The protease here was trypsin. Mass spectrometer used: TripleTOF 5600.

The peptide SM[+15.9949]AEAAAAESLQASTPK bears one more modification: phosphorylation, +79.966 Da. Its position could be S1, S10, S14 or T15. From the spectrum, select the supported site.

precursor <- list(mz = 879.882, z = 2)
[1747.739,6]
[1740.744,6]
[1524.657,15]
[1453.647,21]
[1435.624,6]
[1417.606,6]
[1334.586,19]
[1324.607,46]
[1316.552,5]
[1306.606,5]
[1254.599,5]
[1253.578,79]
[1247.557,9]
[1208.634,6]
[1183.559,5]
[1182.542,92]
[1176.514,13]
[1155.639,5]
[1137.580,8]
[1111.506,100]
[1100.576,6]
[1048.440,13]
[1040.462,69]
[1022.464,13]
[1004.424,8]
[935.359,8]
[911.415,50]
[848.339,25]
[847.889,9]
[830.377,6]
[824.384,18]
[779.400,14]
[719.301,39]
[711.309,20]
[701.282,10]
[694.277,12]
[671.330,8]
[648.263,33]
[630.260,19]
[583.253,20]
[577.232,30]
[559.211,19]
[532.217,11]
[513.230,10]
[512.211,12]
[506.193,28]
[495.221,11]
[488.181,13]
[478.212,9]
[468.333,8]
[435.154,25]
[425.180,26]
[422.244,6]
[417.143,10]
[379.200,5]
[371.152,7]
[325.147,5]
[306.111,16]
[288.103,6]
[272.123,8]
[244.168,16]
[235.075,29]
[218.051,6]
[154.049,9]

Position of the modification: T15. Written out: SM[+15.9949]AEAAAAESLQAST[+79.9663]PK. Modification at T15 explains y3 at 425.180 and b14 at 1334.586; modification at S14 does not. On the basis of y3 at 425.180, y6 at 711.309 and b14 at 1334.586, the site that fits is T15, not S10. It is T15, and not S1, that fits y10 at 1111.506, y11 at 1182.542 and y12 at 1253.578.

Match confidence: 0.98
Assignments: {"y2": 244.17, "y3": 425.18, "y4": 512.21, "y5": 583.25, "y6": 711.31, "y7": 824.38, "y8": 911.42, "y9": 1040.46, "y10": 1111.51, "y11": 1182.54, "y12": 1253.58, "y13": 1324.61, "y14": 1453.65, "b2": 235.08, "b3": 306.11, "b4": 435.15, "b5": 506.19, "b6": 577.23, "b7": 648.26, "b8": 719.30, "b9": 848.34, "b10": 935.36, "b12": 1176.51, "b13": 1247.56, "b14": 1334.59, "y6-NH3": 694.28, "y9-H2O": 1022.46, "y13-H2O": 1306.61, "y14-H2O": 1435.62, "b3-H2O": 288.10, "b4-H2O": 417.14, "b5-H2O": 488.18, "b6-CH4SO": 513.23, "b6-H2O": 559.21, "b7-H2O": 630.26, "b8-H2O": 701.28, "b13-CH4SO": 1183.56, "b15-H3PO4": 1417.61, "parent-CH4SO 2+": 847.89, "internal-AEA": 272.12}